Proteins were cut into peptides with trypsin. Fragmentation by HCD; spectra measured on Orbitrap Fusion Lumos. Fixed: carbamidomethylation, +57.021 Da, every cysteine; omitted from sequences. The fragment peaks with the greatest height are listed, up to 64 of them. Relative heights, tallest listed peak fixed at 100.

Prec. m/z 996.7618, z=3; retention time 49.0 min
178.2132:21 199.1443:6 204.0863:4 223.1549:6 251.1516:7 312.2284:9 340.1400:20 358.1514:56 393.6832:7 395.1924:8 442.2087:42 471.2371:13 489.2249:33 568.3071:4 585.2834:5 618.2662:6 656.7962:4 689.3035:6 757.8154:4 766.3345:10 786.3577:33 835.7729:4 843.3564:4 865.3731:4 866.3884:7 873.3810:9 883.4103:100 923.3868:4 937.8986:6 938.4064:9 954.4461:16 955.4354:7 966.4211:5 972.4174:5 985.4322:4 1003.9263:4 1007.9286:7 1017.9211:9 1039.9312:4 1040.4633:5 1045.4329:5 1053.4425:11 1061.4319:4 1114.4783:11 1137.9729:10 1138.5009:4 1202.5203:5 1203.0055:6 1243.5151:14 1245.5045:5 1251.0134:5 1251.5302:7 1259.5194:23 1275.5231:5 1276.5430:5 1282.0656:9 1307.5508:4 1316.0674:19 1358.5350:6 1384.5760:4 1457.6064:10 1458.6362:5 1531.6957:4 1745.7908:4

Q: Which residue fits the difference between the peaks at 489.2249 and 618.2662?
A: They sit 129.0413 apart, and that matches glutamate (E) (residue mass 129.0426).

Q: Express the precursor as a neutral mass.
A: 2987.264 Da, found by subtracting 1.00728 from the m/z and multiplying the difference by 3.

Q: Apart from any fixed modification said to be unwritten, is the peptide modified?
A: No modification to report.

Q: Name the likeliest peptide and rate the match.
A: GYHLNEEGTRCVDVDECAPPAEPCGR
Est. probability: 0.99

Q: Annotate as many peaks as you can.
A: 223.1549: int HL-28, 251.1516: int HL, 340.1400: b3-18, 358.1514: b3, 393.6832: y7^2, 395.1924: int PPAE, 442.2087: y8^2, 471.2371: b4, 489.2249: y4, 585.2834: b5, 618.2662: y5, 689.3035: y6, 757.8154: b13-17^2, 766.3345: b13^2, 786.3577: y7, 843.3564: b7, 866.3884: y8-17, 873.3810: b15^2, 883.4103: y8, 937.8986: b16^2, 938.4064: b16^2 isotope, 954.4461: y9, 985.4322: y17-18^2, 1017.9211: b17^2, 1053.4425: b18^2, 1114.4783: y10, 1137.9729: y20^2, 1202.5203: y21^2, 1243.5151: y11, 1251.0134: y22-17^2, 1259.5194: y22^2, 1307.5508: y23-17^2, 1316.0674: y23^2, 1358.5350: y12, 1384.5760: y24^2, 1457.6064: y13

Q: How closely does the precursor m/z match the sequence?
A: Calculated m/z 996.7605 implies an error of +1.3 ppm.